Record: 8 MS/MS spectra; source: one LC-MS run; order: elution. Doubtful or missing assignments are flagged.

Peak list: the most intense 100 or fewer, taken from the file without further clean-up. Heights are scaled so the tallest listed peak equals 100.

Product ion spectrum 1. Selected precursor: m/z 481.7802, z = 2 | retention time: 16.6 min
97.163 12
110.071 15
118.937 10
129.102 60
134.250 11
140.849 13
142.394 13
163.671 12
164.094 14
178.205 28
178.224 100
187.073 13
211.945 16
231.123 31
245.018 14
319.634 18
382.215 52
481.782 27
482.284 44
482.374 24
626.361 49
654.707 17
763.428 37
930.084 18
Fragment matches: none made
Putative peptide: unknown

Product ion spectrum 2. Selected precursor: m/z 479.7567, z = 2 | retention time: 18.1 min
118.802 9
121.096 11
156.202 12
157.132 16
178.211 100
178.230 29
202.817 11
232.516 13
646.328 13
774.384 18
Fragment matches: 646.328 -> y_4, 774.384 -> y_5 +Q, 157.132 -> a_2
Putative peptide: AIQNK[GG]DR
Confidence in the match: 80%
Not ruled out: something unlisted, 20%

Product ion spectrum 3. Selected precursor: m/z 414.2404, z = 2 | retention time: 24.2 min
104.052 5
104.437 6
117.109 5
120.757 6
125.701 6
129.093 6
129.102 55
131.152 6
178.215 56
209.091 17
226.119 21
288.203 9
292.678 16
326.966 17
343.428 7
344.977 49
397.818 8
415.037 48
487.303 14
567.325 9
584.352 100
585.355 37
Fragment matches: 288.203 -> y_2 +IR, 487.303 -> y_4 +AQ, 584.352 -> y_5 +P, 292.678 -> y_5^2, 567.325 -> y_5-17, 226.119 -> b_2-18, 585.355 -> y_5+i
Putative peptide: DKPAQIR
Confidence in the match: 70%
Not ruled out: something unlisted, 30%

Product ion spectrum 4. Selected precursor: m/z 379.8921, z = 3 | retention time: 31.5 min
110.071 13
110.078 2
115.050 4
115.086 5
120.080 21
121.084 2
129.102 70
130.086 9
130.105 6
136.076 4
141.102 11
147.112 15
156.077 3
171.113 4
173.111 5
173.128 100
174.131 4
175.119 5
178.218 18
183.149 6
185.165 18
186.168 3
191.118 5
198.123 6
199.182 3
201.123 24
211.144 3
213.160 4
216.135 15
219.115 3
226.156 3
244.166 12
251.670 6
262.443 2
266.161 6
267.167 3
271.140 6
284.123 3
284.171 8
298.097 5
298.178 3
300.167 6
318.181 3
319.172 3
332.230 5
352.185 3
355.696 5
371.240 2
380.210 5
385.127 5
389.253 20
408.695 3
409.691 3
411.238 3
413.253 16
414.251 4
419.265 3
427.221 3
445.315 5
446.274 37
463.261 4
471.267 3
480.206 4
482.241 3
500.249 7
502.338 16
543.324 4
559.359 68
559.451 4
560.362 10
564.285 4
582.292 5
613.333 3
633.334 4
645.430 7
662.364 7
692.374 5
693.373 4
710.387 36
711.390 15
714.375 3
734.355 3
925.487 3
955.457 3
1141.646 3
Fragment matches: 147.112 -> y_1 +K, 284.171 -> y_2 +H, 500.249 -> y_4 +SE, 613.333 -> y_5 +I, 710.387 -> y_6 +P, 355.696 -> y_6^2, 463.261 -> y_8^2 +SK, 213.160 -> b_2 +VI, 129.102 -> y_1-18, 130.086 -> y_1-17, 266.161 -> y_2-18, 482.241 -> y_4-18, 692.374 -> y_6-18, 185.165 -> a_2, 110.071 -> immonium H, 130.105 -> y_1-18+i, 186.168 -> a_2+i, 693.373 -> y_6-18+i, 711.390 -> y_6+i
Putative peptide: VISKPISEHK
Confidence in the match: 95%
Not ruled out: -
Formula: C51H88N14O15; Calculated mass: 1136.6554 Da; Precursor error: -0.8 ppm; From protein: NAD-dependent malic enzyme, mitochondrial (ME2, P23368)

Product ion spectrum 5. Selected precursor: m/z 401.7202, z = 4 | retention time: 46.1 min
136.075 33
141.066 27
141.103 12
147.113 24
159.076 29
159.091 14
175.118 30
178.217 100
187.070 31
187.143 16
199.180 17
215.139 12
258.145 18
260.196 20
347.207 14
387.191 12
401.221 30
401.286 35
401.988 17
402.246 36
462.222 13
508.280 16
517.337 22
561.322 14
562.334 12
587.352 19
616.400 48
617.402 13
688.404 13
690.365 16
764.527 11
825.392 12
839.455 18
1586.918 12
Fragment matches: none made
Putative peptide: no peptide assigned

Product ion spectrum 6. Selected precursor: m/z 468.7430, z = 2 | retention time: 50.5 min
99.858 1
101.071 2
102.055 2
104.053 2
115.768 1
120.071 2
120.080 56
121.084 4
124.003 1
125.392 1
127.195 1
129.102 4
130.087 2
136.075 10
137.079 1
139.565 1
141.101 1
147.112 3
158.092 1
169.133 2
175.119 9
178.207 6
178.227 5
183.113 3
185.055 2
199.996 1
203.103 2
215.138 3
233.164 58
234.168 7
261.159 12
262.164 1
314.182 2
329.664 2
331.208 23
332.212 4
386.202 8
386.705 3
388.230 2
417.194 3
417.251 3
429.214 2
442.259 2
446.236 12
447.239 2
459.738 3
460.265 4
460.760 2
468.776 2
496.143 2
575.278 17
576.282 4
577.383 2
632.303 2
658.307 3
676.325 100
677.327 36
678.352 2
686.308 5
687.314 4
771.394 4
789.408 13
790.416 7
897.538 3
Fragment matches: 147.112 -> y_1 +K, 446.236 -> y_4 +NQG, 676.325 -> y_6 +ET, 789.408 -> y_7 +I, 261.159 -> b_2 +FI, 129.102 -> y_1-18, 130.087 -> y_1-17, 314.182 -> y_3-18, 329.664 -> y_6-18^2, 771.394 -> y_7-18, 386.202 -> y_7-18^2, 233.164 -> a_2, 459.738 -> p-18^2, 101.071 -> immonium Q, 102.055 -> immonium E, 120.080 -> immonium F, 121.084 -> immonium F+i, 234.168 -> a_2+i, 262.164 -> b_2+i, 386.705 -> y_7-18^2+i, 447.239 -> y_4+i, 677.327 -> y_6+i, 790.416 -> y_7+i
Putative peptide: FIETNQGK
Confidence in the match: 60%
Not ruled out: something unlisted, 40%

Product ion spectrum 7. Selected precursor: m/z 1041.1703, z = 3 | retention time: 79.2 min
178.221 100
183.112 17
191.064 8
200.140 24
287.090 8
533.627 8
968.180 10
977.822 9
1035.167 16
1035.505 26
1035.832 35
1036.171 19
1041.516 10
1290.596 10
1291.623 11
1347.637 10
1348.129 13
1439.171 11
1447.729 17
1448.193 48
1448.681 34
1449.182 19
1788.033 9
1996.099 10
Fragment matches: none made
Putative peptide: no peptide assigned

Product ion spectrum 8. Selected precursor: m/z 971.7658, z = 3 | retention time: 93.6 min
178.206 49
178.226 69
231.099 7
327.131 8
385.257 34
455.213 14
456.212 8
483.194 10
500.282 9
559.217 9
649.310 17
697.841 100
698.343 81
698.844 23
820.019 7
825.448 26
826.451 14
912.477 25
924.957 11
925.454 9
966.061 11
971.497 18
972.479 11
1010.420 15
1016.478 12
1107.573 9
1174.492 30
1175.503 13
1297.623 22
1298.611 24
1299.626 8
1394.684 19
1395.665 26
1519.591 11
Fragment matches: none made
Putative peptide: no reliable match

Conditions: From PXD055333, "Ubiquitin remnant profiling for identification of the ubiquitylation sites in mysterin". Biological source: Homo sapiens. Conditions of this sample: strain: HEK293T; material: cells; genotype: mysterin RZ finger mutant (H4509A) overexpression; extract: K-ε-GG ubiquitin remnant peptide enrichment. Cleaved with trypsin. Run on Orbitrap Fusion Lumos, fragmented with HCD.